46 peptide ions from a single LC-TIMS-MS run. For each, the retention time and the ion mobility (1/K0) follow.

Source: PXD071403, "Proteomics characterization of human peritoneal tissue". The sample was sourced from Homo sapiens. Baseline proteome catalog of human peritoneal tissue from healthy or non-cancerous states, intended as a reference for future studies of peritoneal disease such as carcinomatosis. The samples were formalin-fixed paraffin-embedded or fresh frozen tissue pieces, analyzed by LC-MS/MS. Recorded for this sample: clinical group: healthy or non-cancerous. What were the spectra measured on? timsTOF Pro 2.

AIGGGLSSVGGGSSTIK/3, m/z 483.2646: 15.7 min, 1/K0 0.791
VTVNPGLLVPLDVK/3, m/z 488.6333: 31.5 min, 1/K0 0.816
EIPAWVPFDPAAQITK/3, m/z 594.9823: 34.5 min, 1/K0 0.783
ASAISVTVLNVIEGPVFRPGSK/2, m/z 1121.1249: 35.8 min, 1/K0 1.317
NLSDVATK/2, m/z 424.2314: 7.6 min, 1/K0 0.761
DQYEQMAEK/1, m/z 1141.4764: 9.4 min, 1/K0 1.437
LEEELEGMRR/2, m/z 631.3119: 12.0 min, 1/K0 0.918
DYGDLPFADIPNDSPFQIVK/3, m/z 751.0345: 38.6 min, 1/K0 0.877
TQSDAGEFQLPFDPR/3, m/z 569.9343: 30.4 min, 1/K0 0.749
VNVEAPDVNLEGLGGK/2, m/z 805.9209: 25.6 min, 1/K0 1.006
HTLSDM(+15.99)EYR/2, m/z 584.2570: 6.9 min, 1/K0 0.884
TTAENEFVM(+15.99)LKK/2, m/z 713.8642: 14.2 min, 1/K0 1.022
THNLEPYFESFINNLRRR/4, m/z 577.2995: 32.4 min, 1/K0 0.782
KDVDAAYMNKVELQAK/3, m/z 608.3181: 14.6 min, 1/K0 0.889
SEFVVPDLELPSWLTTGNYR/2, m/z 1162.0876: 40.8 min, 1/K0 1.208
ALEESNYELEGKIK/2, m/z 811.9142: 15.5 min, 1/K0 1.085
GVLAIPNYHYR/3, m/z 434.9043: 20.1 min, 1/K0 0.759
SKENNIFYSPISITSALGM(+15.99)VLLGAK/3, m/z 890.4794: 41.8 min, 1/K0 0.978
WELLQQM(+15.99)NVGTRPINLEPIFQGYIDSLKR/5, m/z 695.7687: 38.3 min, 1/K0 0.898
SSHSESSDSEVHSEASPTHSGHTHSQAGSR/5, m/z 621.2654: 4.2 min, 1/K0 0.866
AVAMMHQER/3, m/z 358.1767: 6.0 min, 1/K0 0.707
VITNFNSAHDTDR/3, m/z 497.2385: 9.0 min, 1/K0 0.786
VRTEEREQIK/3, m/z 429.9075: 4.1 min, 1/K0 0.727
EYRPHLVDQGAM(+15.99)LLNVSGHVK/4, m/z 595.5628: 21.8 min, 1/K0 0.903
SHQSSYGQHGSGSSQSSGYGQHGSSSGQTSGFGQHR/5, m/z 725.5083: 6.1 min, 1/K0 0.947
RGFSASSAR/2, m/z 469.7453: 4.8 min, 1/K0 0.786
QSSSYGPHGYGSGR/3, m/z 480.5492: 6.7 min, 1/K0 0.802
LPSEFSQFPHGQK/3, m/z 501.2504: 17.8 min, 1/K0 0.763
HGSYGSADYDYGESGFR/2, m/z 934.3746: 15.5 min, 1/K0 1.097
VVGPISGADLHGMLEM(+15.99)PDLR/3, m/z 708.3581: 29.1 min, 1/K0 0.903
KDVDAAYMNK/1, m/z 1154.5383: 7.2 min, 1/K0 1.448
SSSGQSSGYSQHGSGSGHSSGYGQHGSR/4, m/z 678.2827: 4.6 min, 1/K0 0.885
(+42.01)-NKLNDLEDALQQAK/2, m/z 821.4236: 33.2 min, 1/K0 1.051
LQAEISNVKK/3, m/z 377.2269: 7.4 min, 1/K0 0.697
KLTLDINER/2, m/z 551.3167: 12.5 min, 1/K0 0.880
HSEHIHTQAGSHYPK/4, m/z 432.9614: 4.1 min, 1/K0 0.751
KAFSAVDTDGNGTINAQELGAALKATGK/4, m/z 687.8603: 26.4 min, 1/K0 0.905
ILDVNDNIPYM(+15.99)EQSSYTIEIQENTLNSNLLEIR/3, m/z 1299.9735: 37.0 min, 1/K0 1.154
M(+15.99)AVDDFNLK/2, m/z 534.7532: 16.8 min, 1/K0 0.821
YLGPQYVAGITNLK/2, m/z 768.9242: 27.9 min, 1/K0 1.034
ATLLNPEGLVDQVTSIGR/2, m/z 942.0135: 37.0 min, 1/K0 1.083
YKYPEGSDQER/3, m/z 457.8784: 7.0 min, 1/K0 0.731
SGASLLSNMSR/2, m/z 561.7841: 17.7 min, 1/K0 0.861
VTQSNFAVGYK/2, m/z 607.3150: 13.9 min, 1/K0 0.886
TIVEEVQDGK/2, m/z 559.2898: 12.7 min, 1/K0 0.859
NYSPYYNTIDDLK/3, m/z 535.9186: 24.6 min, 1/K0 0.792